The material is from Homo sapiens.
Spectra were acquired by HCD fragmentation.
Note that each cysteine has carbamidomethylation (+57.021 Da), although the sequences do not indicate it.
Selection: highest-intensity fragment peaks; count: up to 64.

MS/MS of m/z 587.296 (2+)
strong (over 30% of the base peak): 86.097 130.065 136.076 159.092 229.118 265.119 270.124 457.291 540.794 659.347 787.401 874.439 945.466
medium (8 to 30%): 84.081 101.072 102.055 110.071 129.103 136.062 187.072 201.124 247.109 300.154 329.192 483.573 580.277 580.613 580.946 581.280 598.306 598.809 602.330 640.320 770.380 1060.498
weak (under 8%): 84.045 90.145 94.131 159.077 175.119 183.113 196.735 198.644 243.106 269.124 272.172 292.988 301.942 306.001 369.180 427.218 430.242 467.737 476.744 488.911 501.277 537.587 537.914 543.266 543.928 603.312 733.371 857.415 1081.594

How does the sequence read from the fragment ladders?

For the precursor at m/z 587.296 in charge state 2+, the neutral mass is 1172.577 Da.

The y series is read from the C-terminus and starts from water plus a proton (19.018):
y1 175.119: +156.101 = R
y2 272.172: +97.053 = P
y3 329.192: +57.020 = G
y4 430.242: +101.050 = T
y5 501.277: +71.035 = A
y6 602.330: +101.053 = T
y7 659.347: +57.017 = G
y8 787.401: +128.054 = Q
y9 874.439: +87.038 = S
y10 945.466: +71.027 = A
y11 1060.498: +115.032 = D
From the last y ion up to MH+: 113.09 = L/I

In the b series, reading runs from the N-terminus and begins at a proton (1.007):
b2 229.118: +228.111 = a gap that could be D + L/I, or E + V, or M + P
b3 300.154: +71.036 = A

The peptide matched here is LDASQGTATGPR; its mass is calculated as 1172.579 Da. These steps cannot tell L from I.

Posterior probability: 0.99
Explained peaks:
imm(Q-NH3): 84.045
imm(L/I): 86.097
imm(Q): 101.072
internal AS: 159.077
y1: 175.119
internal DA: 187.072
a2: 201.124
b2: 229.118
y2: 272.172
b3: 300.154
y3: 329.192
b4-H2O: 369.180
y4: 430.242
y5: 501.277
y6: 602.330
y7: 659.347
y8-NH3: 770.380
y8: 787.401
y9-NH3: 857.415
y9: 874.439
y10: 945.466
y11: 1060.498